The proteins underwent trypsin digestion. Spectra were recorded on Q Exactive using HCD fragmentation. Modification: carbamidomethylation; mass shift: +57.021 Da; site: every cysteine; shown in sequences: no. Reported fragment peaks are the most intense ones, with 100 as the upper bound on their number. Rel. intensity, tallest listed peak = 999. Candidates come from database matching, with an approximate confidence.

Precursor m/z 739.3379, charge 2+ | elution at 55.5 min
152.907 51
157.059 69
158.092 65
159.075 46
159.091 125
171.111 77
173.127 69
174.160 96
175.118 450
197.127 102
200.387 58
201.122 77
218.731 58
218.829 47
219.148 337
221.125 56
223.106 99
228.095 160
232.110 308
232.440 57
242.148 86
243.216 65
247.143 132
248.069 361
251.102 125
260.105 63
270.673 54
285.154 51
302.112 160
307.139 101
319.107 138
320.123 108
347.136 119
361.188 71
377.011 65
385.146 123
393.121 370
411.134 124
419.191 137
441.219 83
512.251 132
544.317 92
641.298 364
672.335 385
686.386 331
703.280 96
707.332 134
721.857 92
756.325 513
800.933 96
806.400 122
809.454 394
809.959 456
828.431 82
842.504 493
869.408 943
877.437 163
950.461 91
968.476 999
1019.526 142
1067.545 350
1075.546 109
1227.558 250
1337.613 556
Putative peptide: YSCVVLDEAHER (prob. 0.99)
Share of listed intensity explained: 45%
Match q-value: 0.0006
Precursor neutral mass: 1476.661 Da
Annotated peaks: 158.092: y(1)-NH3 | 175.118: y(1) | 223.106: a(2) | 232.110: internal CV-CO | 248.069: internal SC | 251.102: b(2) | 260.105: internal CV | 347.136: internal SCV | 393.121: b(3)-H2O | 411.134: b(3) | 441.219: y(3) | 512.251: y(4) | 641.298: y(5) | 756.325: y(6) | 869.408: y(7) | 950.461: y(8)-H2O | 968.476: y(8) | 1067.545: y(9)